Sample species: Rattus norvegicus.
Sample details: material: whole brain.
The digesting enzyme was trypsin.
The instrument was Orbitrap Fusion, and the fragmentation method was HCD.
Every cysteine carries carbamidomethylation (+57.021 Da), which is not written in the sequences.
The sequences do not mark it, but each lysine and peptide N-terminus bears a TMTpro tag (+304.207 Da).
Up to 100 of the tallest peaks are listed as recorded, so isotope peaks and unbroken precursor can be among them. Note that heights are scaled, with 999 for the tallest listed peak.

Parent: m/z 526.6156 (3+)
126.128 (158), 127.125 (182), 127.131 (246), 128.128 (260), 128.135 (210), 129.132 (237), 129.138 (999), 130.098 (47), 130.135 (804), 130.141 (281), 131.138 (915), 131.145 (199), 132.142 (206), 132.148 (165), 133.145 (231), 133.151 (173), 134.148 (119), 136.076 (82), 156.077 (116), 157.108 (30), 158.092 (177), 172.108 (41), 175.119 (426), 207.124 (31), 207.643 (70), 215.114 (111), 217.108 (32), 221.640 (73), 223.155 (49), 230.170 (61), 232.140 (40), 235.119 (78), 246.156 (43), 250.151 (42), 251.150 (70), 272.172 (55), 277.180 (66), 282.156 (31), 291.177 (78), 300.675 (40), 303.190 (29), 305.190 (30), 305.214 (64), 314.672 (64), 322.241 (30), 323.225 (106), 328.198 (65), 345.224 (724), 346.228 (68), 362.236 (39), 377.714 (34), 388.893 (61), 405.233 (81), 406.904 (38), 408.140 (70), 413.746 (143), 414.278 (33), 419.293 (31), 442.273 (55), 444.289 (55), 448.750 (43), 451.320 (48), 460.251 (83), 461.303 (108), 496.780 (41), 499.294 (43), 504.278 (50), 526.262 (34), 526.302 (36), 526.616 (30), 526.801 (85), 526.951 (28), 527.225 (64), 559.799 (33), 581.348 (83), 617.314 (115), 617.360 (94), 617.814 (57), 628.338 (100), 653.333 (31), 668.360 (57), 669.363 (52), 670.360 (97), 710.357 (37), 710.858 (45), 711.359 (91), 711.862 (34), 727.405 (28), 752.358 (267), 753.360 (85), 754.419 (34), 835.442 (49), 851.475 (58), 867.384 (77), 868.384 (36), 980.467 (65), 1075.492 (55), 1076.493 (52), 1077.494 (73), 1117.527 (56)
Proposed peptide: RHLDYEDLGR
Posterior probability: 99%
Modified residues: only the fixed ones
Monoisotopic mass: 1576.8282 Da
Precursor mass error: -2.1 ppm
Share of listed intensity explained: 75%
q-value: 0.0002
Stretches of unproven order: Y5-E6
Fragment assignments: 126.128 = reporter ion; 127.125 = reporter ion; 127.131 = reporter ion; 128.128 = reporter ion; 128.135 = reporter ion; 129.132 = reporter ion; 129.138 = reporter ion; 130.135 = reporter ion; 130.141 = reporter ion; 131.138 = reporter ion; 131.145 = reporter ion; 132.142 = reporter ion; 132.148 = reporter ion; 133.145 = reporter ion; 133.151 = reporter ion; 134.148 = reporter ion; 136.076 = imm. Y; 157.108 = y1-H2O; 158.092 = y1-NH3; 175.119 = y1; 215.114 = y2-NH3; 223.155 = internal-HL-CO; 232.140 = y2; 251.150 = internal-HL; 291.177 = b2-NH3++; 305.214 = tag ion; 328.198 = y3-NH3; 345.224 = y3; 346.228 = y3 iso1; 405.233 = b4-NH3++; 408.140 = internal-DYE; 413.746 = b4++; 460.251 = y4; 526.616 = precursor+++; 526.951 = precursor+++ iso1; 559.799 = b6++; 581.348 = b2-NH3; 617.314 = b7++; 617.814 = b7++ iso1; 752.358 = y6; 753.360 = y6 iso1; 867.384 = y7; 868.384 = y7 iso1; 980.467 = y8; 1117.527 = y9